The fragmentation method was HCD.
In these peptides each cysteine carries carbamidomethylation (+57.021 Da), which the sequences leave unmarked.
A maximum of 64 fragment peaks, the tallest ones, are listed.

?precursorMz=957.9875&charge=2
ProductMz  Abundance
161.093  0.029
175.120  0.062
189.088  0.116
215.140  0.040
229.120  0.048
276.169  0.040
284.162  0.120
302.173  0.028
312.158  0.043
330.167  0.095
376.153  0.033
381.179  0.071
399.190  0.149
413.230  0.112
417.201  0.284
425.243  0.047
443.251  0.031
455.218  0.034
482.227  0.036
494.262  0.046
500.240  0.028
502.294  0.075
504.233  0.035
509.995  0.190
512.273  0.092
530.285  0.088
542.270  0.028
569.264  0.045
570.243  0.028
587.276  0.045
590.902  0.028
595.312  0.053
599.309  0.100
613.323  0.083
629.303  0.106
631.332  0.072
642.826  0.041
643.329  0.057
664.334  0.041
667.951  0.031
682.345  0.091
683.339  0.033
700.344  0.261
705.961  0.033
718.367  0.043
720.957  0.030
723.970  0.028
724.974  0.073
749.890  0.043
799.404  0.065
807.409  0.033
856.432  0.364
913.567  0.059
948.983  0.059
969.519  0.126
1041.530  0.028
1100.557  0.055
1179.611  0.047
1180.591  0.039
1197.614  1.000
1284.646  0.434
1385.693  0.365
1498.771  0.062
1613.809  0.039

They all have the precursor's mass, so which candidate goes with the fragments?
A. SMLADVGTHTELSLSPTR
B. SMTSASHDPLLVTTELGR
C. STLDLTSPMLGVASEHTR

Answer: C, STLDLTSPMLGVASEHTR.

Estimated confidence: 0.99
Peak identities: 175.120 [y1]; 276.169 [y2]; 413.230 [y3]; 542.270 [y4]; 629.303 [y5]; 700.344 [y6]; 799.404 [y7]; 856.432 [y8]; 969.519 [y9]; 1100.557 [y10]; 1197.614 [y11]; 599.309 [y11^2]; 1284.646 [y12]; 642.826 [y12^2]; 1385.693 [y13]; 1498.771 [y14]; 749.890 [y14^2]; 1613.809 [y15]; 807.409 [y15^2]; 189.088 [b2]; 302.173 [b3]; 417.201 [b4]; 530.285 [b5]; 631.332 [b6]; 718.367 [b7]; 1179.611 [y11-H2O]; 1180.591 [y11-NH3]; 284.162 [b3-H2O]; 399.190 [b4-H2O]; 512.273 [b5-H2O]; 613.323 [b6-H2O]; 1041.530 [b10-H2O]; 161.093 [a2]; 948.983 [p-H2O^2]; 215.140 [internal-TL]; 229.120 [internal-LD]; 312.158 [internal-TLD-H2O]; 330.167 [internal-TLD]; 443.251 [internal-TLDL]; 643.329 [y12^2 13C]